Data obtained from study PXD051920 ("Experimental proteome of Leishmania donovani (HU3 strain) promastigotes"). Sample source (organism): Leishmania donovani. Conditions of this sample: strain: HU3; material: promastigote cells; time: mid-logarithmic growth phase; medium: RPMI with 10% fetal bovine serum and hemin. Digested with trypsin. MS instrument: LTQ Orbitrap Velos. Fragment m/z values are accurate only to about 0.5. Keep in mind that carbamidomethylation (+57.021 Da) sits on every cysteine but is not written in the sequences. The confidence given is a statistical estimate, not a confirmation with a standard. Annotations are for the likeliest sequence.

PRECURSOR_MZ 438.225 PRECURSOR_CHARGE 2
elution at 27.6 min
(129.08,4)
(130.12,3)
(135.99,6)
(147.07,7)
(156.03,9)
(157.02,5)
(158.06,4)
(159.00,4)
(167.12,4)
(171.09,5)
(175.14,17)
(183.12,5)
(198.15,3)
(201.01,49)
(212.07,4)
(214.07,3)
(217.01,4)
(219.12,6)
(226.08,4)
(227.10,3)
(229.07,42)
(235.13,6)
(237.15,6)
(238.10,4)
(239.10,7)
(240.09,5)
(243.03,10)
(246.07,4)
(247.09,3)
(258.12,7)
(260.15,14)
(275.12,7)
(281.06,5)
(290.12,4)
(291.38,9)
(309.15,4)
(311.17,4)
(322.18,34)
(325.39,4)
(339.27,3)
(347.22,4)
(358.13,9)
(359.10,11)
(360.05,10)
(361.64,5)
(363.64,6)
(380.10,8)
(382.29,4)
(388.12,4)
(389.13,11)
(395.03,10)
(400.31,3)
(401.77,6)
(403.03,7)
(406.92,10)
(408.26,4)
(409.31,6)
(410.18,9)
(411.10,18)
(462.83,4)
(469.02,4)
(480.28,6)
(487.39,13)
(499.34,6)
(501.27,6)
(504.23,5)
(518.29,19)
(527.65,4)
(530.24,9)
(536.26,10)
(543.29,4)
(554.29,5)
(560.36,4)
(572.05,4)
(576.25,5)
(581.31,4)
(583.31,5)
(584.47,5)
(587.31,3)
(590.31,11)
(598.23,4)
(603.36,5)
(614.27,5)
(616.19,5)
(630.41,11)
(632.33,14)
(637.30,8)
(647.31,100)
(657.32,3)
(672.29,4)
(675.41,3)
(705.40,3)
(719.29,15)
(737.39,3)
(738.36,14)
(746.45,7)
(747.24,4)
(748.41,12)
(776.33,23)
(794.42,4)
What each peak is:
mz,ion
647.31,y5
201.01,a2
229.07,b2
776.33,y6
518.29,y4
260.15,y2
389.13,y3
358.13,b3
147.07,y1
501.27,y4-NH3
616.19,b5
129.08,y1-H2O
598.23,b5-H2O
Assignment: VEEEEIK
Assignment confidence: 99%
Modified residues: none | Calculated mass: 874.4284 Da | Neutral mass: 874.435 Da | Order taken from the database: none